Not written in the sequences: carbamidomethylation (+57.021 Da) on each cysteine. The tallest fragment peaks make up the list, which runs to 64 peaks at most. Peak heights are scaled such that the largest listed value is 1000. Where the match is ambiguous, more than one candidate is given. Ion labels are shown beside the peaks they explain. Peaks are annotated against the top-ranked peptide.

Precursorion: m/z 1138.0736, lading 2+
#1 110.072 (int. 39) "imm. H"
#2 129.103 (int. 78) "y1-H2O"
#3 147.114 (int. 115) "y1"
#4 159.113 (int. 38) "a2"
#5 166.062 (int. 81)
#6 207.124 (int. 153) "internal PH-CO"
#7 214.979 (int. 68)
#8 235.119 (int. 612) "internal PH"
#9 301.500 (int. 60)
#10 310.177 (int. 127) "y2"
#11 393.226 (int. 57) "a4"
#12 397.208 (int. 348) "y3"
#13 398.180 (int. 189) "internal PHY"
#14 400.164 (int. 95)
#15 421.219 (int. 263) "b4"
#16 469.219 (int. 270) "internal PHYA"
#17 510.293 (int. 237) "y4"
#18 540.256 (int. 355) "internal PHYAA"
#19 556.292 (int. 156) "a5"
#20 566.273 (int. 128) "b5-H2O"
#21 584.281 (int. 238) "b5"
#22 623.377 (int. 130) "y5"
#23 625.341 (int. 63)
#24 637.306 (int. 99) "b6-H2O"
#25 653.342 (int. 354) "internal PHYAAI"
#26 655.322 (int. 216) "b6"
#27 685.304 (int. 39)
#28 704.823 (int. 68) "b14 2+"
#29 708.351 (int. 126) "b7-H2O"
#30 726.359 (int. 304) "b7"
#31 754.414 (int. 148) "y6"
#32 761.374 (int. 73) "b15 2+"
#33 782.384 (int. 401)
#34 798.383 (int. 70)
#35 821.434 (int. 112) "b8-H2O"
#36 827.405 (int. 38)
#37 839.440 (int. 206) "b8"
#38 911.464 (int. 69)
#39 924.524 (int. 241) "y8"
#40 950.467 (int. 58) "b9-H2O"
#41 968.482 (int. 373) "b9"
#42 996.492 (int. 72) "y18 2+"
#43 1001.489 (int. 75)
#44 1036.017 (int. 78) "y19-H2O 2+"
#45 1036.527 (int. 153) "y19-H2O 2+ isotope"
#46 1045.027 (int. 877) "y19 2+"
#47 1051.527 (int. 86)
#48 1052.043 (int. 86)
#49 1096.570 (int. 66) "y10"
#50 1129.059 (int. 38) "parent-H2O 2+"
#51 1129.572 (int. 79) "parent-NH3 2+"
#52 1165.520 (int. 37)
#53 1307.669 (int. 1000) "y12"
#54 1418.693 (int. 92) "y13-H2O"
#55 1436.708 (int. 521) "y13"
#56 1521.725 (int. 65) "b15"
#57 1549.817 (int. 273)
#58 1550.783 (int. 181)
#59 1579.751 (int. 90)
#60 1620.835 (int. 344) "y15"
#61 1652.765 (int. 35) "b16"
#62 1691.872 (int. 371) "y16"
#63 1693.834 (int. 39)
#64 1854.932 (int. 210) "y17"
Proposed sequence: SVPHYAAIEPNGDGLMIISYK 98%
Modified residues: none | Chemical formula: C103H159N25O31S | Monoisotopic mass: 2274.1355 Da | Intensity explained: 84% | Bonds covered: 17 of 20 | Taxon: Gallus gallus | Measured neutral mass: 2274.133 Da | Stretches of unproven order: S1-V2, P10-N11, G12-D13

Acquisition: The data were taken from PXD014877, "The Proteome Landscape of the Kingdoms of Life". A survey of the proteomes of about 100 taxonomically diverse organisms from all kingdoms of life (bacteria, archaea, protists, fungi, plants, animals), measured with one standardized workflow using a microstructured chromatography column. Eukaryotic digests were split into 8 high-pH reversed-phase fractions, while prokaryotes were measured as single runs. The data are used to compare proteome composition across species and to train peptide property prediction. Automated in-StageTip (PreOmics iST) lysis, reduction and alkylation at 95 °C, trypsin/LysC digestion; eukaryotic peptides fractionated into 8 high-pH reversed-phase fractions; nanoLC on uPAC micropillar columns, label-free DDA on Q Exactive HF-X. Recorded for this sample: organism: Gallus gallus; fraction: high-pH fraction 7. The protease used was trypsin. Fragment ions were generated by HCD.